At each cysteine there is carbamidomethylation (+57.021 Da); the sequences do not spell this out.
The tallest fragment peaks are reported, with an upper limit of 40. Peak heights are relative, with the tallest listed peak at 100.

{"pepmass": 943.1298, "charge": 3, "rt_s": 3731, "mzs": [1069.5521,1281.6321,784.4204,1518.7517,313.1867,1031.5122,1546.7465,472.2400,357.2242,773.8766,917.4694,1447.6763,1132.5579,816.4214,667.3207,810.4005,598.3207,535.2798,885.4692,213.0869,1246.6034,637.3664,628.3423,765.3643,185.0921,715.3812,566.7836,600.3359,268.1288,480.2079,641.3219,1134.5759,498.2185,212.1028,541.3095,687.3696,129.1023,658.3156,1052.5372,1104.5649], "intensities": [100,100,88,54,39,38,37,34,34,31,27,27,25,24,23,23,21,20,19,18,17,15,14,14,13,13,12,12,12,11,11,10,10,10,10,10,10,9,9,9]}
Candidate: RSLPSSSTTNTNSNVPDPSTPSKPNLE
Match confidence: 99%
Could also be: none
PTMs: none
Chemical formula: C116H191N35O47
Precursor mass error: +1.6 ppm
Bonds covered: 17 of 26
Measured neutral mass: 2826.368 Da
Assignments:
ion	m/z
y(4)	472.24
y(5)	600.34
y(6)	687.37
y(7)	784.42
y(8)	885.47
y(10)	1069.55
y(10)^2	535.28
y(12)	1281.63
y(12)^2	641.32
b(3)	357.22
b(5)	541.31
b(6)	628.34
b(8)	816.42
b(9)	917.47
b(10)	1031.51
b(11)	1132.56
b(11)^2	566.78
b(12)	1246.60
b(13)^2	667.32
b(14)	1447.68
b(15)	1546.75
b(15)^2	773.88
b(13)-H2O^2	658.32
b(15)-NH3^2	765.36
a(11)	1104.56
a(15)	1518.75
int PS	185.09
int PN	212.10
int PD	213.09
int PSK	313.19
int PDPST	498.22
int PSTPSK	598.32
int PSKPNL	637.37

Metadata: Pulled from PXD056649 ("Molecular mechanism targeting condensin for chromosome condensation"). The sample comes from Saccharomyces cerevisiae. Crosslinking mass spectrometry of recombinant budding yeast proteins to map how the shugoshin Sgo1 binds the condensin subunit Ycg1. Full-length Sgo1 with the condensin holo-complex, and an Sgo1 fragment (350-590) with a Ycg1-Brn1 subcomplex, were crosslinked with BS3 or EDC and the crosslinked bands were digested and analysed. Sample details: material: recombinant full-length Sgo1 with condensin holo-complex; treatment: BS3 crosslinking; extract: gel band, GluC then trypsin digest. The proteins had been digested by trypsin. Run on Orbitrap Fusion Lumos.